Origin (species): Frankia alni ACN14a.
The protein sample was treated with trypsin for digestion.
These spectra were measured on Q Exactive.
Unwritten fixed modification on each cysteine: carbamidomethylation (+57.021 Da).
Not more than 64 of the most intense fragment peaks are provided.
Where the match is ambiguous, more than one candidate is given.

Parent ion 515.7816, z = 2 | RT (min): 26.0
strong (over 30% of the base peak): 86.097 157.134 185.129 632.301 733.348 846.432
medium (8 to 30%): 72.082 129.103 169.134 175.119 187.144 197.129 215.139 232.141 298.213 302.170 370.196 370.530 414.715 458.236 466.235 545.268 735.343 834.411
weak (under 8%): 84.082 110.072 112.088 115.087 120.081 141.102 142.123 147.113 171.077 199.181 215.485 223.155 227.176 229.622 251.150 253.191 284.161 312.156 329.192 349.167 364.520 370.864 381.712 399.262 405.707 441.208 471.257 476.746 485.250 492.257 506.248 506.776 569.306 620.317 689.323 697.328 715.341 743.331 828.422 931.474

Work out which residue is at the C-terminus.
R = arginine.

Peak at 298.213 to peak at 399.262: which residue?
Here the gap is 101.049, a match for threonine (T) with its residue mass of 101.048.

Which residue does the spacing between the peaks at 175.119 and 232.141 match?
Between the peaks lies a gap of 57.022, matching glycine (G), for which the residue mass is 57.021.

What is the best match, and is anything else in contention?
ALLTSSPEGR - 0.99

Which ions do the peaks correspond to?
175.12 y1 +R, 232.14 y2 +G, 458.24 y4 +PE, 545.27 y5 +S, 632.30 y6 +S, 733.35 y7 +T, 846.43 y8 +L, 185.13 b2 +AL, 298.21 b3 +L, 399.26 b4 +T, 441.21 y4-NH3, 715.34 y7-H2O, 828.42 y8-H2O, 414.72 y8-H2O²⁺, 471.26 y9-H2O²⁺, 157.13 a2, 506.78 precursor-H2O²⁺, 187.14 LT-CO internal, 199.18 LL-CO internal, 215.14 LT internal, 227.18 LL internal, 284.16 LTS-H2O internal, 302.17 LTS internal, 86.10 immonium L/I, 112.09 immonium R-NH3
Probable co-eluting peptide: VPVDGAYGPR (2+, m/z 515.77): 197.13 b2, 329.19 y3, 492.26 y4, 620.32 y6, 735.34 y7, 834.41 y8